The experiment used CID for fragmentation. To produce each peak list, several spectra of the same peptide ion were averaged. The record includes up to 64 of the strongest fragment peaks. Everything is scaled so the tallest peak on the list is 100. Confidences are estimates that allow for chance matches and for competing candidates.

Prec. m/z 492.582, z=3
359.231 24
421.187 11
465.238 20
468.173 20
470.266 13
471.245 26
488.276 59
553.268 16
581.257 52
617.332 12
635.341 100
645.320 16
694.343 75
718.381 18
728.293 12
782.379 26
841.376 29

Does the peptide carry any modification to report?
Yes. Present: oxidation on M8.

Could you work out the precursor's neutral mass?
The value is 1474.724 Da, the product of (m/z − 1.00728) and 3.

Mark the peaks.
* 359.23 = y3
* 421.19 = b8²⁺
* 468.17 = b5
* 470.27 = y4-H2O
* 471.25 = y4-NH3
* 488.28 = y4
* 553.27 = a6
* 581.26 = b6
* 617.33 = y5-H2O
* 635.34 = y5
* 694.34 = b7
* 718.38 = y6-CH4SO
* 782.38 = y6
* 841.38 = b8

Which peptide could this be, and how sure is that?
SGGHELLM[Oxidation]FEALR (0.99)

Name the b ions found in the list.
b5, b6, b7 and b8.

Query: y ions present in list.
y3, y4, y5 and y6.